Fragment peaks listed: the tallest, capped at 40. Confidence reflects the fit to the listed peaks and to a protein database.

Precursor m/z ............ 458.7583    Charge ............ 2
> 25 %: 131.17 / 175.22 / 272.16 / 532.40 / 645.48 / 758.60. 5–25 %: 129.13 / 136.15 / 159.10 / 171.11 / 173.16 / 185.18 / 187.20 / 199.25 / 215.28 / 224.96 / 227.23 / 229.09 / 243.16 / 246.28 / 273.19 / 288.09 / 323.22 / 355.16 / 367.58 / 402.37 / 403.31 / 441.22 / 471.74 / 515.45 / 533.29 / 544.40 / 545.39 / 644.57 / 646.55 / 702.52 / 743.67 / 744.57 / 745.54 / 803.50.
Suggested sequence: ATVELLN(+0.98)R
Chance of being right: 80%
Precursor neutral mass: 915.502 Da
Peak labels: {"y5": 645.48, "b3": 272.16, "y1": 175.22, "b2": 173.16, "y3": 403.31, "y5 isotope": 646.55, "y5^2+": 323.22, "y6": 744.57, "y6 isotope": 745.54}

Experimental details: The proteins underwent trypsin digestion. Peptides were fragmented with HCD. Fragment m/z values are accurate only to about 0.5.